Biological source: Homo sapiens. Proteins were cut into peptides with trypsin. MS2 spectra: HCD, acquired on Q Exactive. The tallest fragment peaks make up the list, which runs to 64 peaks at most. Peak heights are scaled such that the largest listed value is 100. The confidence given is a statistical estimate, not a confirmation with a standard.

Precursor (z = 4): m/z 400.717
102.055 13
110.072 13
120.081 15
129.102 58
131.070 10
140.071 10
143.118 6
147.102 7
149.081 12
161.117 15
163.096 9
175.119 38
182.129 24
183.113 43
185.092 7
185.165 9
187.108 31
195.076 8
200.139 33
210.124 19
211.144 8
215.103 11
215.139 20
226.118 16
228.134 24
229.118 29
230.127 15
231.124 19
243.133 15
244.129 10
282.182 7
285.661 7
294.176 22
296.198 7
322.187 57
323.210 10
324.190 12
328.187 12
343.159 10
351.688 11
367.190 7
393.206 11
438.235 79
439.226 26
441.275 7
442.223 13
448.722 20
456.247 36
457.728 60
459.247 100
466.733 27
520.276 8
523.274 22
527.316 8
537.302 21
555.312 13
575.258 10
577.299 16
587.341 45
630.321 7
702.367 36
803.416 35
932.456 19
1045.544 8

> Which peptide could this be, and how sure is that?
QVIDVLETDKHFR - confident, 99%

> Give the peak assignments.
102.055 (E immonium), 110.072 (H immonium), 120.081 (F immonium), 175.119 (y1), 187.108 (int. DV-CO), 200.139 (a2), 210.124 (b2-H2O), 215.103 (int. DV), 215.139 (int. LE-CO), 228.134 (b2), 229.118 (int. ID), 230.127 (y3^2), 243.133 (int. LE), 244.129 (int. DK), 285.661 (y4-NH3^2), 294.176 (y4^2), 322.187 (y2), 323.210 (b3-H2O), 324.190 (b3-NH3), 328.187 (int. VID), 351.688 (y5^2), 393.206 (y6-H2O^2), 438.235 (b4-H2O), 442.223 (y3-NH3), 456.247 (b4), 457.728 (y7-H2O^2), 459.247 (y3), 466.733 (y7^2), 523.274 (y8^2), 527.316 (a5), 537.302 (b5-H2O), 555.312 (b5), 587.341 (y4), 630.321 (y10^2), 702.367 (y5), 803.416 (y6), 932.456 (y7), 1045.544 (y8)

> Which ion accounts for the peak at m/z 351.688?
Ion: y5^2. m/z: 351.688. Corresponds to the last 5 residues (DKHFR), charge 2+.

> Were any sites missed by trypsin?
Cleavage was missed after K10, for a total of 1.

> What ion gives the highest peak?
m/z: 459.247 | Ion: y3 | Description: the last 3 residues (HFR), charge 1+